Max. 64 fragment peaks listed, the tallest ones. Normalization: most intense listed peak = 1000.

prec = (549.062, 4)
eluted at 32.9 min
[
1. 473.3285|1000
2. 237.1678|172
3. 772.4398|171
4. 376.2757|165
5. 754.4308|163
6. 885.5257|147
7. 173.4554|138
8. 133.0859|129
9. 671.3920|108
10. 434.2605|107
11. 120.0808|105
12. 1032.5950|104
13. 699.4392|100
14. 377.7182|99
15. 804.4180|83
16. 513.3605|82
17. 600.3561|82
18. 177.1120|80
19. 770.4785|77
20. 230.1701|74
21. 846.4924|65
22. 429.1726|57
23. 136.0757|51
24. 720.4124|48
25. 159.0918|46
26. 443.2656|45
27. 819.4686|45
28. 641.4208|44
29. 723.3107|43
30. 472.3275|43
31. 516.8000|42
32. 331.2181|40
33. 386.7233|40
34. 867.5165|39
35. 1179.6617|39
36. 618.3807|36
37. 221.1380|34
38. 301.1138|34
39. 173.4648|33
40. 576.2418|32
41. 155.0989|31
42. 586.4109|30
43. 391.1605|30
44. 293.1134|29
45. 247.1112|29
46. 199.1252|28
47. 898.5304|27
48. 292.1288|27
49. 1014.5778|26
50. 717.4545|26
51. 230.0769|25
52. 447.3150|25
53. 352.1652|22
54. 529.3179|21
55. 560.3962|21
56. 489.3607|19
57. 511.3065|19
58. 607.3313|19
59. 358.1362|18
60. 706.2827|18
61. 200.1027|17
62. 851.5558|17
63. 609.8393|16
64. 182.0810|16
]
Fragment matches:
376.28  y1
473.33  y2
237.17  y2++
586.41  y3
1014.58  y8
331.22  b1
529.32  b3
600.36  b4
671.39  b5
772.44  b6
885.53  b7
1032.60  b8
1179.66  b9
511.31  b3-H2O
754.43  b6-H2O
867.52  b7-H2O
230.08  internal-DN
301.11  internal-ADN
352.17  internal-FFG
358.14  internal-GADN
391.16  internal-FGAD
120.08  imm(F)
230.17  whole tag
Call: (tmt)-TPTAATIFFGADNAIPK(tmt)
Match probability: 99%
PTMs: a TMT 6/10/11-plex tag on the N-terminus and a TMT 6/10/11-plex tag on K17 | Elemental formula: C96[13C]8H163N21[15N]2O28 | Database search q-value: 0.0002 | From protein: Calcium-binding and spermatid-specific protein 1 (CABS1, Q96KC9) | Residues: 20-36 | Measured neutral mass: 2192.219 Da | Order not fixed by the main ion series: P2-T3, G10-A14

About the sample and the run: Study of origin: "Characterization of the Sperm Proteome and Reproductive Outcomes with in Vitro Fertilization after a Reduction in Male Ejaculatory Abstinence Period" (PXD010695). Organism of origin: Homo sapiens. Recorded for this sample: material: sperm from semen; clinical group: normal. The proteins were cleaved with trypsin. Mass spectrometer: Orbitrap Fusion. Fragmentation method: HCD.